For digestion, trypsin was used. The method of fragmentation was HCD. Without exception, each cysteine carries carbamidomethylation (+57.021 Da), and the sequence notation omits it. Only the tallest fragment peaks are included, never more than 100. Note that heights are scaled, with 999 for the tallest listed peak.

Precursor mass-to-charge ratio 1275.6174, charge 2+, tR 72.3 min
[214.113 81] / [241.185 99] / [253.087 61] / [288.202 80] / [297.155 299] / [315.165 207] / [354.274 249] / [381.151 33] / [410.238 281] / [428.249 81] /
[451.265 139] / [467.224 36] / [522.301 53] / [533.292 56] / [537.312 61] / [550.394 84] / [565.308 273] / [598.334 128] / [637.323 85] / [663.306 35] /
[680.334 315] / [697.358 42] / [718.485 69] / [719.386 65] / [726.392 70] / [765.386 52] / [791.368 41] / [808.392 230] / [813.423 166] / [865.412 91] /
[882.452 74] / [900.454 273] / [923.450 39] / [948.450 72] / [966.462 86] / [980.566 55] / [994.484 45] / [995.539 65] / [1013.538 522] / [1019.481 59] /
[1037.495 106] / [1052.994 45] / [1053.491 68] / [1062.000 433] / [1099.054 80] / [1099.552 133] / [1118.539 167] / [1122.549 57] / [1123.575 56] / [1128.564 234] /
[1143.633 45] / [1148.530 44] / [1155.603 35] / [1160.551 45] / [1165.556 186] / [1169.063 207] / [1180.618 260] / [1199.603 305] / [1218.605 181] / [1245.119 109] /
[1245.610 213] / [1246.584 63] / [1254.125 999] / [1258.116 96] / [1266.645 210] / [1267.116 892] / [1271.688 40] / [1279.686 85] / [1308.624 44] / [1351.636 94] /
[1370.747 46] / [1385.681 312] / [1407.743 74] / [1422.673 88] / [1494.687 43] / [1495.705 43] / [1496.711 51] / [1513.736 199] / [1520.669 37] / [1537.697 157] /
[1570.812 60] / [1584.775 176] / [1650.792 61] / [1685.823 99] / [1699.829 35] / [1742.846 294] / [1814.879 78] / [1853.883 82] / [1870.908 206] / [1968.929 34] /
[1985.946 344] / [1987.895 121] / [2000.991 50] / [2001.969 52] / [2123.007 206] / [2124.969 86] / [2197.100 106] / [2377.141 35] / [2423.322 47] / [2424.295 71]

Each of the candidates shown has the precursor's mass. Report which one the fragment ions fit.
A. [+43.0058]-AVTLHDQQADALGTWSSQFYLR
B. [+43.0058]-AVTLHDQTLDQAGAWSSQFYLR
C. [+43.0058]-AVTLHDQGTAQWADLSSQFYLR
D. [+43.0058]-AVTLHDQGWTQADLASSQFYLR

[+43.0058]-AVTLHDQGTAQWADLSSQFYLR, option C.

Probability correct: 0.99
Assigned peaks: 288.202 y2 | 297.155 b3-H2O | 315.165 b3 | 381.151 internal-HDQ | 410.238 b4-H2O | 428.249 b4 | 451.265 y3 | 467.224 internal-TLHD | 537.312 a5 | 565.308 b5 | 598.334 y4 | 680.334 b6 | 726.392 y5 | 791.368 b7-NH3 | 808.392 b7 | 813.423 y6 | 865.412 b8 | 882.452 y7-H2O | 900.454 y7 | 948.450 b9-H2O | 966.462 b9 | 1013.538 y8 | 1019.481 b10-H2O | 1037.495 b10 | 1052.994 y18-H2O++ | 1053.491 y18-NH3++ | 1062.000 y18++ | 1118.539 y19++ | 1128.564 y9 | 1148.530 b11-NH3 | 1160.551 y20-NH3++ | 1165.556 b11 | 1169.063 y20++ | 1199.603 y10 | 1218.605 y21++ | 1267.116 precursor-NH3++ | 1351.636 b12 | 1385.681 y11 | 1422.673 b13 | 1496.711 y12-NH3 | 1513.736 y12 | 1520.669 b14-NH3 | 1537.697 b14 | 1584.775 y13 | 1650.792 b15 | 1685.823 y14 | 1742.846 y15 | 1853.883 y16-NH3 | 1870.908 y16 | 1985.946 y17